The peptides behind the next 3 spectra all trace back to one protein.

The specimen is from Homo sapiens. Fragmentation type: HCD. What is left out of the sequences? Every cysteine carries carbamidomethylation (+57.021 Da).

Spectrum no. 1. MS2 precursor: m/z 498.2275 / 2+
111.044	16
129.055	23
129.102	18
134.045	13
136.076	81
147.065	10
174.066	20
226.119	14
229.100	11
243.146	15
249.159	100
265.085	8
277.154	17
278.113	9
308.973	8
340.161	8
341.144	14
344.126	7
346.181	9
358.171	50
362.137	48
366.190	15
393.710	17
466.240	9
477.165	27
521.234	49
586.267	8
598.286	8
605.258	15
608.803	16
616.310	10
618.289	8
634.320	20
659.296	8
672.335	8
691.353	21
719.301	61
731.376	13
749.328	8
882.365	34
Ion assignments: 134.045: y1; 136.076: imm. Y; 229.100: internal-PM; 243.146: internal-NK; 249.159: a2; 265.085: y2; 277.154: b2; 278.113: internal-YN; 344.126: y3-H2O; 358.171: internal-NKD; 362.137: y3; 366.190: b6++; 477.165: y4; 521.234: internal-YNKD; 605.258: y5; 616.310: b5-H2O; 634.320: b5; 719.301: y6; 731.376: b6; 882.365: y7
Assignment: IYNKDPMD, secure, 99%

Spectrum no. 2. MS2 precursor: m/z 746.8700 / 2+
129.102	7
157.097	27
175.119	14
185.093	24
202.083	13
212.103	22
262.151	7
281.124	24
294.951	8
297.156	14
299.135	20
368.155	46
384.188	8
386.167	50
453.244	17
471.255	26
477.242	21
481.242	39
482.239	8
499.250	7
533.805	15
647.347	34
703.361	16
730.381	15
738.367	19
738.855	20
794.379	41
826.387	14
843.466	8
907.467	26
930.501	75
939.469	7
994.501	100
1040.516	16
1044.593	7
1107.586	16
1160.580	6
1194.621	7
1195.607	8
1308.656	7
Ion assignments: 157.097: a2; 175.119: y1; 185.093: b2; 202.083: internal-NS; 212.103: internal-PN; 262.151: y2; 281.124: b3-H2O; 299.135: b3; 368.155: b4-H2O; 386.167: b4; 471.255: a5; 477.242: y4; 481.242: b5-H2O; 499.250: b5; 647.347: y6; 703.361: y13++; 730.381: y7-CH4SO; 738.367: parent-NH3++; 794.379: y7; 843.466: y8-CH4SO; 907.467: y8; 930.501: y9-CH4SO; 994.501: y9; 1107.586: y10; 1194.621: y11; 1308.656: y12
Assignment: SPNSISIM[Oxidation]GLNTSR, secure, 99%

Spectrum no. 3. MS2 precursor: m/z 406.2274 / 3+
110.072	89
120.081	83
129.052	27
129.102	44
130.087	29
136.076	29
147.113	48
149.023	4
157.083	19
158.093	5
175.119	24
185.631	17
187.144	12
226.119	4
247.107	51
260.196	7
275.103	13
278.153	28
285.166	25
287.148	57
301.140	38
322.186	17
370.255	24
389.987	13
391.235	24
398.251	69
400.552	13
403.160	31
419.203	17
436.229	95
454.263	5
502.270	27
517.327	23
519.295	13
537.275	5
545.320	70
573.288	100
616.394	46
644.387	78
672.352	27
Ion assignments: 110.072: imm. H; 120.081: imm. F; 158.093: y1-NH3; 175.119: y1; 285.166: b2; 287.148: y4++; 322.186: y2; 370.255: a3; 398.251: b3; 400.552: parent-NH3+++; 419.203: y3-NH3; 436.229: y3; 517.327: a4; 545.320: b4; 573.288: y4; 616.394: a5; 644.387: b5; 672.352: y5
Assignment: RQIFVHNFR, secure, 99%

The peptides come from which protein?
Melanoma-associated antigen E1 (MAGEE1, Q9HCI5).

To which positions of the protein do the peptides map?
SPNSISIMGLNTSR (467-480), IYNKDPMD (675-682), RQIFVHNFR (949-957).

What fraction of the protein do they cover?
In residues: 31 of 957, or 3%.